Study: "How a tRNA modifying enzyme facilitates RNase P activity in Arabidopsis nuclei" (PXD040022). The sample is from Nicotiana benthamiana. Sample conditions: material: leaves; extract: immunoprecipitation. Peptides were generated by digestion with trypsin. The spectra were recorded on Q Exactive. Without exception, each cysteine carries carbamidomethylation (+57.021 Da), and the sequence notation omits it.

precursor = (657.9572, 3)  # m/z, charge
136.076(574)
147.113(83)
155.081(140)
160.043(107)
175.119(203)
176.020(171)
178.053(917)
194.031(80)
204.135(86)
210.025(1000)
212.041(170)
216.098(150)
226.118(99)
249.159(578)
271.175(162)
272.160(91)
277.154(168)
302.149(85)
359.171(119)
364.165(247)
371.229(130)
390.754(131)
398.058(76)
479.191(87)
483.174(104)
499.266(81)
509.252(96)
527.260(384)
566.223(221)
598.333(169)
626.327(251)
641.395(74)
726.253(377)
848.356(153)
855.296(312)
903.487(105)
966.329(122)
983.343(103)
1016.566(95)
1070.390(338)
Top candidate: YLPGFGPAVSQECSDCGK
Posterior probability: 0.99
Modified residues: only the fixed ones | Chemical formula: C84H126N22O29S2 | Precursor mass error: -0.2 ppm | Matched intensity: 51% | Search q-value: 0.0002
Peak identities: 136.076 immonium Y | 147.113 y1 | 155.081 internal-PG | 204.135 y2 | 216.098 internal-SQ | 226.118 internal-GPA | 249.159 a2 | 277.154 b2 | 302.149 internal-PGF | 359.171 internal-PGFG | 364.165 y3 | 479.191 y4 | 483.174 y8-H2O(2+) | 527.260 internal-PGFGPA | 566.223 y5 | 726.253 y6 | 848.356 y16(2+) | 855.296 y7 | 966.329 y8-NH3 | 1070.390 y9